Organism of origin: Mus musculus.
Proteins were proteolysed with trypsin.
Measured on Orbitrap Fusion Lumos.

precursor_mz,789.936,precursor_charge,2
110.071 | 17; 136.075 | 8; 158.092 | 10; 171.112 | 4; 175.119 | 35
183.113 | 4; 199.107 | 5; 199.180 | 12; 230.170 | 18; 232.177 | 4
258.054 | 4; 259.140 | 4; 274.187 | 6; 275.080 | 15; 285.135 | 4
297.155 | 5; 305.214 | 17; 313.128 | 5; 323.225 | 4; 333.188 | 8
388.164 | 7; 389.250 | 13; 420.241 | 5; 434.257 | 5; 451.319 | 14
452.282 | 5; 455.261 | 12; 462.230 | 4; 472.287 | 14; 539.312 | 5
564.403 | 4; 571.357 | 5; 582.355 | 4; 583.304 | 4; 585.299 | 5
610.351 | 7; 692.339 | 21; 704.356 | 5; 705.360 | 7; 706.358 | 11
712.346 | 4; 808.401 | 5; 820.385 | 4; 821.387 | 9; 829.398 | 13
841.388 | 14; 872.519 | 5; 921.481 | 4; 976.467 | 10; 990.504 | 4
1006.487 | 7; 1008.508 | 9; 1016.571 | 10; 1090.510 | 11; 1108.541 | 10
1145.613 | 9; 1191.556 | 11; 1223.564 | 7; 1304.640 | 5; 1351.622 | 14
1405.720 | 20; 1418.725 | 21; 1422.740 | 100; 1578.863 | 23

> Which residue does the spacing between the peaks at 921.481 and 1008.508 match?
The gap amounts to 87.027; the matching residue is serine (S) at residue mass 87.032.

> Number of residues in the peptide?
A total of 12 residues.

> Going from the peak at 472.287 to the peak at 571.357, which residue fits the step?
The residue mass of valine (V) is 99.068, which matches the gap of 99.070.

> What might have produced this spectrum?
[TMTpro]-EEGSTLSVPTVR - 99%

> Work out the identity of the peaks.
ion	m/z
y1	175.12
y2	274.19
y4	472.29
y5	571.36
y8	872.52
y10	1016.57
y11	1145.61
b1	434.26
b5	808.40
b6	921.48
b7	1008.51
y1-NH3	158.09
y4-NH3	455.26
b7-H2O	990.50
p	1578.86
whole tag	305.21

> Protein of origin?
Zinc phosphodiesterase ELAC protein 2 (Elac2, Q80Y81), residues 403 to 414.